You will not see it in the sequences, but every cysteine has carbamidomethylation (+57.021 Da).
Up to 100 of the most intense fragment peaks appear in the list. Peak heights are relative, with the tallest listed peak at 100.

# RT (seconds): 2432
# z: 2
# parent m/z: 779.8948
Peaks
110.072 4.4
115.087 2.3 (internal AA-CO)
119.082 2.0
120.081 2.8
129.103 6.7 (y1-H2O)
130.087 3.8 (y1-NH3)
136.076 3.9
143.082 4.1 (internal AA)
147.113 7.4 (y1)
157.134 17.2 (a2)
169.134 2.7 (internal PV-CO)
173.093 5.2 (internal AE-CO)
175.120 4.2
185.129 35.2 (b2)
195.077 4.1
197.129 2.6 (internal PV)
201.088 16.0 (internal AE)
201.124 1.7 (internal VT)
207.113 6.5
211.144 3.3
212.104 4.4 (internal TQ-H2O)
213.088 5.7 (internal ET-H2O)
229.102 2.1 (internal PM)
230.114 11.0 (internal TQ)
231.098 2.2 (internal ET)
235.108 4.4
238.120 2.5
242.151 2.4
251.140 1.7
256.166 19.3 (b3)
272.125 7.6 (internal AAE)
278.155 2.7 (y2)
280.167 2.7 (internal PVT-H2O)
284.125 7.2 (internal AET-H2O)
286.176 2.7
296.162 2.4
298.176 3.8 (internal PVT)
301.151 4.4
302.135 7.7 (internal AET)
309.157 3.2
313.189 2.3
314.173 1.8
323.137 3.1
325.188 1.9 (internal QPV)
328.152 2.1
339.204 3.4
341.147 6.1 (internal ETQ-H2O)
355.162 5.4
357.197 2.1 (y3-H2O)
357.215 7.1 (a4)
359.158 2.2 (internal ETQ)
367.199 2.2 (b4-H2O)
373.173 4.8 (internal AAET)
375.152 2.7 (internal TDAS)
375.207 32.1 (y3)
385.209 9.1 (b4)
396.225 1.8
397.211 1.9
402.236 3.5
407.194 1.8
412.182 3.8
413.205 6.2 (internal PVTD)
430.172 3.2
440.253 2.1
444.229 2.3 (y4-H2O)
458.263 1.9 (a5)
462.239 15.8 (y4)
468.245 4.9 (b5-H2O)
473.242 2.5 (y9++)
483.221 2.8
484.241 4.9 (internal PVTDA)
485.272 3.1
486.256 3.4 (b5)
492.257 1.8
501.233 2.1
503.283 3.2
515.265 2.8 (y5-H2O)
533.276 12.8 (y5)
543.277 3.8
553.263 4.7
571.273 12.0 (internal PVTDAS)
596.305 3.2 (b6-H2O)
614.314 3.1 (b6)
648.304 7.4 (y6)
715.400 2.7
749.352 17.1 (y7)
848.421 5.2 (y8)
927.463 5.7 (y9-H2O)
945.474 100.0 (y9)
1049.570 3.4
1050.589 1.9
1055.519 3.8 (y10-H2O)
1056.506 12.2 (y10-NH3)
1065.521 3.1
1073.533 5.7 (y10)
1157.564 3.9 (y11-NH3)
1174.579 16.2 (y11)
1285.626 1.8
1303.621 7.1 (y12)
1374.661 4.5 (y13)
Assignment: LAAETQPVTDASPMK
How sure: almost certain, 99%
Other contenders: nothing close
Modifications: none
Formula: C66H111N17O24S
Theoretical neutral mass: 1557.7709 Da
Explained intensity: 80%
Cleavages seen: 13 of 14
Observed mass: 1557.775 Da

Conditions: The sample material stems from Homo sapiens. Sample details: clinical group: histologically normal; time: adult; material: frontal cortex; extract: basic reversed-phase peptide fractionation; method: basic reversed-phase fractionation, LTQ Orbitrap Elite; fraction: 23. The protease here was trypsin. Fragmentation method: HCD.